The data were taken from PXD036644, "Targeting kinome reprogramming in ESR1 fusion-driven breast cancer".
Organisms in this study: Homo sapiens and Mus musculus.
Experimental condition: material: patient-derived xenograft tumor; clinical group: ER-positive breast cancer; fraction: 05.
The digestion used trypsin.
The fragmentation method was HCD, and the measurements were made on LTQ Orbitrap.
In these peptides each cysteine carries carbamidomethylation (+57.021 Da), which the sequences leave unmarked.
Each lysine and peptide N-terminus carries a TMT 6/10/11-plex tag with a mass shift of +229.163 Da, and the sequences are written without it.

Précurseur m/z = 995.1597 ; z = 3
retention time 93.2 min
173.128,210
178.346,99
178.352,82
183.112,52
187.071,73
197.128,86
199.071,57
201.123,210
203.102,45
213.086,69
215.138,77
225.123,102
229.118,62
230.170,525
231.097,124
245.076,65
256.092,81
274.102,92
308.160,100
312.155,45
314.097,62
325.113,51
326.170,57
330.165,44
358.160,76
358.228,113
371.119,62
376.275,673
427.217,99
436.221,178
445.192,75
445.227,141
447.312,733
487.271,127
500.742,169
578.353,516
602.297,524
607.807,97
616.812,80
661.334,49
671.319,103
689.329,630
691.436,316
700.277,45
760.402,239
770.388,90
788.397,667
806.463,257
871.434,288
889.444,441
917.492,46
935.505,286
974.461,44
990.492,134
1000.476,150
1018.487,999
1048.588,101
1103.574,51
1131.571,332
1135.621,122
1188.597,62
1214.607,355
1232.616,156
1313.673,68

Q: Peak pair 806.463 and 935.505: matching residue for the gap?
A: Difference 129.042, in line with glutamate (E) (residue mass 129.043).

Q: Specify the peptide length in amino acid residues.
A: Number of residues: 23.

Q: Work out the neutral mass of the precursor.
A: Neutral mass: 2982.457 Da; formula: (m/z − 1.00728) × 3.

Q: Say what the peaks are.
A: y1 +K at 376.275, y2 +A at 447.312, y3 +M at 578.353, y4 +L at 691.436, y5 +D at 806.463, y6 +E at 935.505, y7 +L at 1048.588, y8 +S at 1135.621, b1 +Q at 358.228, b2 +E at 487.271, b3 +D at 602.297, b4 +S at 689.329, b5 +V at 788.397, b6 +T at 889.444, b7 +E at 1018.487, b8 +L at 1131.571, b9 +T at 1232.616, y6-H2O at 917.492, b4-H2O at 671.319, b5-H2O at 770.388, b6-H2O at 871.434, b7-H2O at 1000.476, b9-H2O at 1214.607, b10-H2O at 1313.673, a4 at 661.334, a5 at 760.402, a7 at 990.492, a8 at 1103.574, int. VT-CO at 173.128, int. VT-H2O at 183.112, int. GE at 187.071, int. LT-H2O at 197.128, int. VT at 201.123, int. TE-CO at 203.102, int. TE-H2O at 213.086, int. LT at 215.138, int. VE at 229.118, int. TE at 231.097, int. ED at 245.076, int. SGE-H2O at 256.092, int. SGE at 274.102, int. VTE-H2O at 312.155, int. VTE at 330.165, int. LED at 358.160, int. TVED at 445.192, int. TELT at 445.227, whole tag at 230.170

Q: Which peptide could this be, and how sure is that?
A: QEDSVTELTVEDSGESLEDLMAK
Confidence in the match: 99%
Alternative assignments: none close

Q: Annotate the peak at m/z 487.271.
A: The identity of the m/z 487.271 peak is b2: the first 2 residues (QE), charge 1+.

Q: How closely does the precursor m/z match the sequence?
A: m/z calculated: 995.1617. Resulting error: -2.0 ppm.

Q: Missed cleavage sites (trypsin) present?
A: None present.

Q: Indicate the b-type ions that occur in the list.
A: b1, b2, b3, b4, b5, b6, b7, b8 and b9.